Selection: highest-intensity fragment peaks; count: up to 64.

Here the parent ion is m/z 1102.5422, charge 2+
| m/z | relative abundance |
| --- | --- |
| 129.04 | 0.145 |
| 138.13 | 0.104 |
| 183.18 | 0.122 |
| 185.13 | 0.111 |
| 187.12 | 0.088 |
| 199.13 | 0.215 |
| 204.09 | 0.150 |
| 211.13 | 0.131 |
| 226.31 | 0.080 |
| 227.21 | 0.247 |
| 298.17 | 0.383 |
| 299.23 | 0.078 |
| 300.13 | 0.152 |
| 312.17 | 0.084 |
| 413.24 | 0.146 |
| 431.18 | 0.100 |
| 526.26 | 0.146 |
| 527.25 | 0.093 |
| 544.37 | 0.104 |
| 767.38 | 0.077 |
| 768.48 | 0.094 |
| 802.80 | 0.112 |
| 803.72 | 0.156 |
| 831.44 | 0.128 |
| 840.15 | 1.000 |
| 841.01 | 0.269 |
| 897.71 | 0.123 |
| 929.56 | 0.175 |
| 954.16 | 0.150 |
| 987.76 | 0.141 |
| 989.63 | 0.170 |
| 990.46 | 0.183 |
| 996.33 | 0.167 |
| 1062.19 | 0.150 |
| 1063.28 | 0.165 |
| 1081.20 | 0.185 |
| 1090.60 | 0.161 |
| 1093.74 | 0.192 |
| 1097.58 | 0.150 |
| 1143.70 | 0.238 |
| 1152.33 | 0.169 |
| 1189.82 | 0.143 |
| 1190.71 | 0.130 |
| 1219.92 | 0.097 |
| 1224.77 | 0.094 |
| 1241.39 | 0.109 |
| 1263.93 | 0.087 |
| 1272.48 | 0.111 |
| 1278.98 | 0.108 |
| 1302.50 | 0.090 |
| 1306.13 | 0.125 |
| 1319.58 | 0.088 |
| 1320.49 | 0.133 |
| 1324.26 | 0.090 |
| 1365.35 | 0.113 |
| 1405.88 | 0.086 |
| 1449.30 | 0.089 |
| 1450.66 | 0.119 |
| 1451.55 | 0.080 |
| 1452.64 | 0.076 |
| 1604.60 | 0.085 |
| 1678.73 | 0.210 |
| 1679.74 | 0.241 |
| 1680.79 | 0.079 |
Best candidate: LLALDPMMEQEMEEIRQK (confidence 99%)
Chemical formula: C93H158N24O31S3
Calculated monoisotopic mass: 2203.0687 Da
Mass error: +0.5 ppm
Explained intensity: 39%
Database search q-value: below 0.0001
Organism: Mus musculus
Measured neutral mass: 2203.070 Da
Assignments:
840.15  y13²⁺
298.17  b3
227.21  b2
1679.74  y13+i
199.13  a2
1678.73  y13
1093.74  parent-H2O²⁺
989.63  y16²⁺
954.16  y15²⁺
526.26  b5
413.24  y3-H2O
129.04  y1-H2O
1450.66  y11
544.37  y4
431.18  y3
1319.58  y10
1451.55  y11+i

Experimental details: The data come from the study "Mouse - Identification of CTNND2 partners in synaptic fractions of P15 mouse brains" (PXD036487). Source organism: Mus musculus. The sample: strain: Swiss; material: brain synaptic membrane fraction; time: postnatal day 15. Digestion: trypsin. MS2 spectra: HCD, acquired on Orbitrap Fusion. MS2 resolution: low (0.5 m/z tolerance).